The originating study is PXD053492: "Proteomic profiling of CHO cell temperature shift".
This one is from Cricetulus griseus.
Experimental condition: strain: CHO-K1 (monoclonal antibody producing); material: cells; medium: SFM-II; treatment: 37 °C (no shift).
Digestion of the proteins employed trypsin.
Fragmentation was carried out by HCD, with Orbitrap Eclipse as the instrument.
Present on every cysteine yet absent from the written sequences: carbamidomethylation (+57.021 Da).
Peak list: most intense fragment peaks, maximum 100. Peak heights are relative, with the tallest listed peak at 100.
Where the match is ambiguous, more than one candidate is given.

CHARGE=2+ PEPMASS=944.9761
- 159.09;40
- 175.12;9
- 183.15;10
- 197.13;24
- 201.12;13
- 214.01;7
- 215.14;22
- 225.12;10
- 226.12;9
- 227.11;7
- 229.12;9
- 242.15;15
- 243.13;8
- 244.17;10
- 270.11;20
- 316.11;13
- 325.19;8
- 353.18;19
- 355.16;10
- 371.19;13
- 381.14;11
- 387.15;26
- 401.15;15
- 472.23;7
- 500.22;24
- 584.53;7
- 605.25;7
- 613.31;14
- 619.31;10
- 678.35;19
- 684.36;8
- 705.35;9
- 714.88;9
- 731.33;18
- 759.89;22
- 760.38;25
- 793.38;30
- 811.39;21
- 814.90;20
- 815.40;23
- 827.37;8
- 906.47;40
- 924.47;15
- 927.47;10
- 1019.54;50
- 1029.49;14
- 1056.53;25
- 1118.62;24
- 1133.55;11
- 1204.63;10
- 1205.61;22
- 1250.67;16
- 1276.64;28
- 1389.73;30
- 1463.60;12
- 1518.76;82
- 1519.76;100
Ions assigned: 175.12 y1; 215.14 a2; 225.12 b2-H2O; 243.13 b2; 270.11 int PGD; 353.18 b3-H2O; 371.19 b3; 401.15 int PGDM; 678.35 y5; 759.89 y13++; 760.38 y13++ 13C; 793.38 y6; 814.90 y14-H2O++; 815.40 y14-NH3++; 906.47 y7; 1019.54 y8; 1118.62 y9; 1518.76 y13; 1519.76 y13 13C
Top candidate: EIQPGDMVIIDQFIDR
Estimated probability: 0.99
Modifications: none
Precursor error: -1.3 ppm
Explained intensity: 50%
Bonds covered: 8 of 15
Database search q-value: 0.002
Precursor neutral mass: 1887.938 Da
Cleavage: one end was not made by the enzyme
Order not fixed by the main ion series: E1-I2, P4-M7, Q12-D15